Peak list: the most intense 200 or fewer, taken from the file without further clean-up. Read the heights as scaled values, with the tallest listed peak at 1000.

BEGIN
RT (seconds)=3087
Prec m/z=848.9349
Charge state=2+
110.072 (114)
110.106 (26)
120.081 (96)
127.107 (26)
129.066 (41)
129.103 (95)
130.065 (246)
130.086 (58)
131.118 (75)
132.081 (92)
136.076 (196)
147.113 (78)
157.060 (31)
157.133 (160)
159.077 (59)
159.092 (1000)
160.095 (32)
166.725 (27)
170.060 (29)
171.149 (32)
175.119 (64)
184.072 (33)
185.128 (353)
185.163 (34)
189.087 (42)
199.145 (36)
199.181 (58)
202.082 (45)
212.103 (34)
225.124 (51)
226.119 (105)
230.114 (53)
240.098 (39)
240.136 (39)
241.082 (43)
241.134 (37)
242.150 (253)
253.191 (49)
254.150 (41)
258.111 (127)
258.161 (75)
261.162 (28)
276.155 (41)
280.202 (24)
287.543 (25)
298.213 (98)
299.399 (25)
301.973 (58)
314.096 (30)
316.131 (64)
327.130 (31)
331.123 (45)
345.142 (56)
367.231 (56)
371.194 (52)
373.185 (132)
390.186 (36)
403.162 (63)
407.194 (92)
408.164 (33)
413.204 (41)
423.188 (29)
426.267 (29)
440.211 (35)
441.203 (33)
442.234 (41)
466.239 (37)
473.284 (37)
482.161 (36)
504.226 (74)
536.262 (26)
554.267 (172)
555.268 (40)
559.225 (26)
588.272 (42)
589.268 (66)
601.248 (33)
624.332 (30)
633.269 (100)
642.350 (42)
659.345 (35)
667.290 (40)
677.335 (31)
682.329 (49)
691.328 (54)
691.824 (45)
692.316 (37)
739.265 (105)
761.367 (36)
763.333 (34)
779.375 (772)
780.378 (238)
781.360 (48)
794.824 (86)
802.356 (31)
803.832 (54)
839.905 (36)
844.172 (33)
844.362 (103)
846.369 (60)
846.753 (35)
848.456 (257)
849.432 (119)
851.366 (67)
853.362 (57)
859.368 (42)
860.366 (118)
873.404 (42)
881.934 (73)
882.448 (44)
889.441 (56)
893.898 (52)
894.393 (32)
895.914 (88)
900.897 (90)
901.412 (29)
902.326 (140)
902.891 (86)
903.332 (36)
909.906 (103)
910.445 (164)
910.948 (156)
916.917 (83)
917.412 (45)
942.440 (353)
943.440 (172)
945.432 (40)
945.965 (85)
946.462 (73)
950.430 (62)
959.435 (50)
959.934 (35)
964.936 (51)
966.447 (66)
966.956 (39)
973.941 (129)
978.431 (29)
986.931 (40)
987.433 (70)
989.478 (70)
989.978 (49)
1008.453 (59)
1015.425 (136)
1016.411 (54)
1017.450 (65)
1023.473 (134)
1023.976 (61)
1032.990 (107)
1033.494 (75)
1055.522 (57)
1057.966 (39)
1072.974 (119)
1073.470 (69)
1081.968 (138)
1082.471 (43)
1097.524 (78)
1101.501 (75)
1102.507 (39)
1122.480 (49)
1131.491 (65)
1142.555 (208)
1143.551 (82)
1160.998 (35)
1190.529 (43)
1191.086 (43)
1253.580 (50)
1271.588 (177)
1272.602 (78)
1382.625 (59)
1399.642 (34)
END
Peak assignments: 147.113 y1 +K, 276.155 y2 +E, 407.194 y3 +M, 554.267 y4 +F, 682.329 y5 +Q, 779.375 y6 +P, 942.440 y7 +Y, 1055.522 y8 +I, 1142.555 y9 +S, 1271.588 y10 +E, 185.128 b2 +AL, 298.213 b3 +I, 426.267 b4 +Q, 642.350 b6 +ES, 129.103 y1-H2O, 130.086 y1-NH3, 761.367 y6-H2O, 1253.580 y10-H2O, 1382.625 y11-NH3, 691.328 y11-H2O++, 280.202 b3-H2O, 624.332 b6-H2O, 157.133 a2, 327.130 int QES-H2O, 345.142 int QES, 371.194 int IQE, 373.185 int PQF, 504.226 int PQFM, 633.269 int PQFME, 120.081 Imm-F, 136.076 Imm-Y, 555.268 y4 iso1, 691.824 y11-H2O++ iso1, 780.378 y6 iso1, 943.440 y7 iso1, 1143.551 y9 iso1, 1272.602 y10 iso1
Match: ALIQESIYPQFMEK - 0.99
Mods: none
Monoisotopic mass: 1695.8542 Da
Mass error: +0.6 ppm
Matched intensity: 33%
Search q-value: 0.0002
Neutral mass: 1695.855 Da
Likely co-fragmented peptide: HNDDEQYIWESSAGGTFSIRPDTEGEQLGR (4+, m/z 849.39): 175.119 y1, 473.284 y4, 482.161 b4, 659.345 y6, 739.265 b6, 889.441 y8, 902.326 b7

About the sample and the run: Digest: trypsin. These are HCD spectra acquired on Q Exactive.